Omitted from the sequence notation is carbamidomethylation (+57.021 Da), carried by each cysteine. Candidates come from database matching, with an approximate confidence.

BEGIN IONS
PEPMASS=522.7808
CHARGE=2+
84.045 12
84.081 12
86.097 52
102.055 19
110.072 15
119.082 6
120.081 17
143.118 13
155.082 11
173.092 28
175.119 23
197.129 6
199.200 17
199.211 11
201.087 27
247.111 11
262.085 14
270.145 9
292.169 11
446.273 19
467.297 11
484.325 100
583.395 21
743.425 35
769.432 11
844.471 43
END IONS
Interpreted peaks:
| m/z | ion |
|---|---|
| 175.12 | y1 +R |
| 484.33 | y4 +PVL |
| 583.40 | y5 +V |
| 743.43 | y6 +C |
| 844.47 | y7 +T |
| 201.09 | b2 +AE |
| 467.30 | y4-NH3 |
| 173.09 | a2 |
| 197.13 | internal-VP |
| 262.09 | internal-TC |
| 84.05 | immonium E-H2O |
| 86.10 | immonium L/I |
| 102.06 | immonium E |
Peptide: AETCVPVLR - 99%
Mods: only the fixed ones; Elemental formula: C44H77N13O14S; Monoisotopic mass: 1043.5434 Da; Bonds covered: 5 of 8; Protein match: Uromodulin (Umod, P27590); Organism: Rattus norvegicus; Peptide ends: one end was not made by the enzyme; Residues the ladder does not order: A1-E2, P6-L8

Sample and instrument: The analysed material came from Rattus norvegicus. Digestion of the proteins employed trypsin.